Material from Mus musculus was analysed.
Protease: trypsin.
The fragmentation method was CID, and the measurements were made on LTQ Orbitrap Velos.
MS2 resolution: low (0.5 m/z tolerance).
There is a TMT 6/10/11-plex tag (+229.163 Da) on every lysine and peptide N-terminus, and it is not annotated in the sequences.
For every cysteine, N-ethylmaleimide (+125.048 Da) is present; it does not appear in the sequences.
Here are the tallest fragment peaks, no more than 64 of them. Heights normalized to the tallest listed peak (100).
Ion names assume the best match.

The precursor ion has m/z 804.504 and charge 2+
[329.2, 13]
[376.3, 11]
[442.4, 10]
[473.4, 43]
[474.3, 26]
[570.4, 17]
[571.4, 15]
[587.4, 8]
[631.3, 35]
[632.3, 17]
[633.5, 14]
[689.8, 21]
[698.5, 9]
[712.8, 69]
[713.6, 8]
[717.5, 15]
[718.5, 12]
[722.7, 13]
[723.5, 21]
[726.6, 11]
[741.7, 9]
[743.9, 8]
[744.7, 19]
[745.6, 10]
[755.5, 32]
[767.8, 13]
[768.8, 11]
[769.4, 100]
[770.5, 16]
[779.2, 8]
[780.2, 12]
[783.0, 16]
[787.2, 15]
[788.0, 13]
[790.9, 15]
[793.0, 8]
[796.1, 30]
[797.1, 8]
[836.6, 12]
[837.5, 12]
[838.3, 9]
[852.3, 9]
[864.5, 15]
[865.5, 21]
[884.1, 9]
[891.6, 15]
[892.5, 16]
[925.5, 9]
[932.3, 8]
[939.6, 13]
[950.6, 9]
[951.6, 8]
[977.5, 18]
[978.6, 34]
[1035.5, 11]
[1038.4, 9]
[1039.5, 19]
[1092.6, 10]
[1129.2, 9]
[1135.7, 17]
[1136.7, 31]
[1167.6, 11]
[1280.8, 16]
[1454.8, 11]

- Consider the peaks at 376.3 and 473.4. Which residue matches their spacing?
  The spacing comes out at 97.1. That corresponds to proline (P), residue mass 97.1.

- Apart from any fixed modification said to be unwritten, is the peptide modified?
  No, none to report.

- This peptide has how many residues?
  Length: 10 residues.

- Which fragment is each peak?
  376.3 -> y1, 473.4 -> y2, 631.3 -> y4, 891.6 -> y6, 329.2 -> b1, 442.4 -> b2, 570.4 -> b3, 717.5 -> b4, 864.5 -> b5, 977.5 -> b6, 1135.7 -> b8, 632.3 -> y4 isotope

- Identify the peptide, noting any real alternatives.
  VLQFFLGTPK
P(correct): 99%

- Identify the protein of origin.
  Endoplasmic reticulum transmembrane helix translocase (Atp13a1, Q9EPE9), residues 1186 to 1195; it is shared, with other genes numbering 1.